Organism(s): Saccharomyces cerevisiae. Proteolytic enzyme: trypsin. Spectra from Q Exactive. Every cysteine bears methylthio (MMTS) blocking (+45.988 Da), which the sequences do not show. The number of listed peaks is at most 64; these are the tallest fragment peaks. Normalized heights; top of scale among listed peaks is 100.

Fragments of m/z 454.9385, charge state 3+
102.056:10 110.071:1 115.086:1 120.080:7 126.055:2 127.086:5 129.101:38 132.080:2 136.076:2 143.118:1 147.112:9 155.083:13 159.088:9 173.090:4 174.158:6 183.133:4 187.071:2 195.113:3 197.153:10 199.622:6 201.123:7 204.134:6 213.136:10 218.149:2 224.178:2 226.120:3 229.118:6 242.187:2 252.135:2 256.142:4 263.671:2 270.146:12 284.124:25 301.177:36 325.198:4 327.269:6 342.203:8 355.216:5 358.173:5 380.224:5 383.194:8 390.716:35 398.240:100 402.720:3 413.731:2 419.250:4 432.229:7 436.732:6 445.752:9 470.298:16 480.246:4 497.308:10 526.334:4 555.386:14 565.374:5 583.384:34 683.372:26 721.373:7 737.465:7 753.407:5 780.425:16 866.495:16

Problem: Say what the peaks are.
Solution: 147.112 y1 +K, 204.134 y2 +G, 398.240 y4 +PP, 199.622 y4^2+, 497.308 y5 +V, 683.372 y7 +GE, 780.425 y8 +P, 390.716 y8^2+, 242.187 b2 +KI, 470.298 b4 +VE, 583.384 b5 +I, 737.465 b7 +PG, 866.495 b8 +E, 129.101 y1-18, 224.178 b2-18, 565.374 b5-18, 555.386 a5, 127.086 int. PG-28, 155.083 int. PG, 187.071 int. GE, 195.113 int. PP, 201.123 int. VE-28, 229.118 int. VE, 252.135 int. PPG, 284.124 int. PGE, 342.203 int. IVE, 383.194 int. PGEV, 480.246 int. PGEVP, 102.056 imm E

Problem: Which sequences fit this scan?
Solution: KIVEIPGEVPPGK - 0.99

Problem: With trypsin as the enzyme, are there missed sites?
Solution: 1 missed: after K1.

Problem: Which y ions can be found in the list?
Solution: y1, y2, y4, y5, y7 and y8.

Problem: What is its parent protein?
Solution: Phosphatidylglycerol/phosphatidylinositol transfer protein (NPC2, Q12408), residues 134 to 146.